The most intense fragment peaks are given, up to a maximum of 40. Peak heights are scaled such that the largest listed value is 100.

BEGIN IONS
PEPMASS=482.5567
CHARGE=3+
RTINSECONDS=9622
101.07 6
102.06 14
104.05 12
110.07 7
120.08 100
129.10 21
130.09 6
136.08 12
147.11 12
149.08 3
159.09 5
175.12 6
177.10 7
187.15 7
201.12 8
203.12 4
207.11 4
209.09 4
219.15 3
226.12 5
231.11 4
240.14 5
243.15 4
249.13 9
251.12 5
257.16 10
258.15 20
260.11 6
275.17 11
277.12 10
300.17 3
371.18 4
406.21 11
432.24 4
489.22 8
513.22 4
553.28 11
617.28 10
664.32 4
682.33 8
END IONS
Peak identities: 147.11 (y1 +K), 275.17 (y2 +Q), 406.21 (y3 +M), 553.28 (y4 +F), 682.33 (y5 +E), 243.15 (b2 +NK), 489.22 (b4 +MD), 617.28 (b6 +AG), 129.10 (y1-H2O), 130.09 (y1-NH3), 257.16 (y2-H2O), 258.15 (y2-NH3), 664.32 (y5-H2O), 226.12 (b2-NH3), 249.13 (int(FE-CO)), 260.11 (int(MQ)), 277.12 (int(FE)), 101.07 (immonium Q), 102.06 (immonium E), 104.05 (immonium M), 120.08 (immonium F)
Proposed peptide: NKMDAGFEFMQK, probability 99%
Modified residues: none
Precursor mass error: +0.3 ppm
Explained intensity: 75%
Bond coverage: 8 of 11

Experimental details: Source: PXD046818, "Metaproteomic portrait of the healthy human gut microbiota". Sample details: organism: human gut metagenome; material: feces; clinical group: healthy. Proteins were subjected to digestion with trypsin. Acquisition: HCD on orbitrap.